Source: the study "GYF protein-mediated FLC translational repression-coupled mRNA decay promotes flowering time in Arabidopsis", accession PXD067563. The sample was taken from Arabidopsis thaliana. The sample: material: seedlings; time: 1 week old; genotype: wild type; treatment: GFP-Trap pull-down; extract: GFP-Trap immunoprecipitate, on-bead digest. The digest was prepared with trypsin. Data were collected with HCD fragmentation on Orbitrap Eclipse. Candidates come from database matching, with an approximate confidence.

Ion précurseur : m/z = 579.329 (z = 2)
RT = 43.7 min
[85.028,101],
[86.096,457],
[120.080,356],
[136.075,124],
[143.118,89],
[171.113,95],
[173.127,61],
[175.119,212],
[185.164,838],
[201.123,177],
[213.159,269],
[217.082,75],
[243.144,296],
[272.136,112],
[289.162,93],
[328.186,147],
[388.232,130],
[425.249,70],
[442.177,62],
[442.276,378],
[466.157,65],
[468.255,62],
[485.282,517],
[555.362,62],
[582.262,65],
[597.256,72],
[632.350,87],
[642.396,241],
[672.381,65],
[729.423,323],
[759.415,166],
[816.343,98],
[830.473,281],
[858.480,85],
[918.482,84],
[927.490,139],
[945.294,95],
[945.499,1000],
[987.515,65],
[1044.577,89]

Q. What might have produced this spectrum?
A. {"LVDTSSLPLGR": "99%"}

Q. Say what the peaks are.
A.
86.10,immonium L/I
143.12,int LG-CO
171.11,int LG
173.13,int SL-CO
175.12,y1
185.16,a2
201.12,int SL
213.16,b2
217.08,int DT
328.19,b3
425.25,y4-NH3
442.28,y4
555.36,y5
642.40,y6
729.42,y7
830.47,y8
927.49,y9-H2O
945.50,y9

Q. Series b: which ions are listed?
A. b2 and b3.

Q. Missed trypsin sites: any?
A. Missed sites: 0.

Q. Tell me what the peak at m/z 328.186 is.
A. The peak at m/z 328.186 is b3: the first 3 residues (LVD), charge 1+.

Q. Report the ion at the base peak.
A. The m/z 945.499 peak is y9, meaning the last 9 residues (DTSSLPLGR), charge 1+.